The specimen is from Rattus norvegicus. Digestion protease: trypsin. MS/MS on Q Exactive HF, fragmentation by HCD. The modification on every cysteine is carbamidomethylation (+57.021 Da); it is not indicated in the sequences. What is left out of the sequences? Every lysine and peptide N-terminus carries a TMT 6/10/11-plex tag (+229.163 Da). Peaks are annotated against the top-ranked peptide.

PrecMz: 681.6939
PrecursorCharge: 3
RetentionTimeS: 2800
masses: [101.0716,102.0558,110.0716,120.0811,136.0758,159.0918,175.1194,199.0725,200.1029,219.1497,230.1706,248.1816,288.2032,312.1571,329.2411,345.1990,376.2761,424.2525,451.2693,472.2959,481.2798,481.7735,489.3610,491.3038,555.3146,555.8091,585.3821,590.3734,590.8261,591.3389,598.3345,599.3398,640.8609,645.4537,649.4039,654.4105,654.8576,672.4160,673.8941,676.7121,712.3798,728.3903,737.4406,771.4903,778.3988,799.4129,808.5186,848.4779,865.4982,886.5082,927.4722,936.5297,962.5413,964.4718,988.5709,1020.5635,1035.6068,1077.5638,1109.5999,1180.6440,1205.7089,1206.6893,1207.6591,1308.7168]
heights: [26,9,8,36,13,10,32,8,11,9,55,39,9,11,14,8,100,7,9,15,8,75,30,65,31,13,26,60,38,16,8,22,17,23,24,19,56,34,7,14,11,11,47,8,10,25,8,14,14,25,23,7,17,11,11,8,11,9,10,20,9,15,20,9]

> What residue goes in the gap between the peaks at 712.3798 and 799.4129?
Delta = 87.0331; match: serine (S) (residue mass 87.0320).

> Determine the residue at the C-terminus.
Arginine [R].

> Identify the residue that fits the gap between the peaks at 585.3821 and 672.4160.
The separation is 87.0339, consistent with serine (S) at residue mass 87.0320.

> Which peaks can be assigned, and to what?
y1 175.1194; y2 288.2032; y3 451.2693; y4 598.3345; y5 712.3798; y6 799.4129; y7 927.4722; b2 472.2959; b3 585.3821; b4 672.4160; b5 771.4903; b6 886.5082; b4-H2O 654.4105; immonium Q 101.0716; immonium E 102.0558; immonium F 120.0811; immonium Y 136.0758; intact tag 230.1706

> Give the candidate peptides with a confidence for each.
ELISVDTEQSNFYLR [99%]

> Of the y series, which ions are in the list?
y1, y2, y3, y4, y5, y6 and y7.

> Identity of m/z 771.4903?
What appears at m/z 771.4903 is b5, namely the first 5 residues (ELISV), charge 1+.

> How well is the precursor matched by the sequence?
That is an error of +3.7 ppm, since the calculated m/z is 681.6914.

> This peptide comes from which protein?
Ceruloplasmin (Cp, P13635), residues 43 to 57.